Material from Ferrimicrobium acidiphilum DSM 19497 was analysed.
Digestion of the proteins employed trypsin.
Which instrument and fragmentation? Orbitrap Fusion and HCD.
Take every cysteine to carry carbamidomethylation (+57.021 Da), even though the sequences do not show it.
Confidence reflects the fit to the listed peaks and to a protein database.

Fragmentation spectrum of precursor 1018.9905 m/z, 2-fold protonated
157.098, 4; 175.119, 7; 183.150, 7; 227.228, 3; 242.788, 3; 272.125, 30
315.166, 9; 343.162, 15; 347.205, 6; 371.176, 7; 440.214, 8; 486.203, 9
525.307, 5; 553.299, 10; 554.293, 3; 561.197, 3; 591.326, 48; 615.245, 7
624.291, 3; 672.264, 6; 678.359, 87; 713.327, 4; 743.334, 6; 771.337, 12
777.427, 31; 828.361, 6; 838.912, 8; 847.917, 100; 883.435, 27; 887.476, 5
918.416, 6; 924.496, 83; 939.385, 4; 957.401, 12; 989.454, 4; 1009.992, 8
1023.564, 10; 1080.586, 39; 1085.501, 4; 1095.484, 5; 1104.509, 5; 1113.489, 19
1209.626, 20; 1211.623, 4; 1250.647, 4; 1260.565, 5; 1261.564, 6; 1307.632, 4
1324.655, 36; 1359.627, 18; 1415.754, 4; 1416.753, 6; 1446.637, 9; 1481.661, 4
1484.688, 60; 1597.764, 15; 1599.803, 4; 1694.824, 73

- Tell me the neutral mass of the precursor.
  It is 2035.966 Da, since (m/z − 1.00728) × 2 gives that value.

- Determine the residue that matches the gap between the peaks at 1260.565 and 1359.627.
  Subtraction gives 99.062, which matches the residue mass of valine (V) (99.068).

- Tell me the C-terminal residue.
  Residue: arginine (R).

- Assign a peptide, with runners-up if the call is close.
  GVDAPICDQ[Deamidated]GVFVSPFTAR 99%

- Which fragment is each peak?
  847.917 -> y(15)++ | 678.359 -> y(6) | 924.496 -> y(8) | 1694.824 -> y(15) | 1484.688 -> y(13) | 591.326 -> y(5) | 1080.586 -> y(10) | 1324.655 -> y(12) | 777.427 -> y(7) | 272.125 -> b(3) | 883.435 -> y(16)++ | 1209.626 -> y(11) | 1113.489 -> b(11) | 1359.627 -> b(13) | 1597.764 -> y(14) | 343.162 -> b(4) | 957.401 -> b(9) | 1023.564 -> y(9) | 553.299 -> b(6) | 486.203 -> PICD internal | 315.166 -> a(4) | 838.912 -> y(15)-H2O++ | 1009.992 -> precursor-H2O++ | 440.214 -> b(5) | 615.245 -> PICDQ[Deamidated] internal | 175.119 -> y(1) | 371.176 -> PIC internal | 828.361 -> b(8) | 672.264 -> PICDQ[Deamidated]G internal | 1261.564 -> b(12) 13C | 347.205 -> y(3) | 525.307 -> a(6) | 1260.565 -> b(12) | 1095.484 -> b(11)-H2O | 939.385 -> b(9)-H2O | 1307.632 -> y(12)-NH3 | 713.327 -> b(7) | 1085.501 -> a(11) | 157.098 -> b(2)

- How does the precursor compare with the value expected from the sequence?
  The calculated m/z comes out at 1018.9909, for an error of -0.4 ppm.

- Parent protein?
  DUF4232 domain-containing protein (FEAC_30090, A0A0D8FQ44), residues 208 to 226.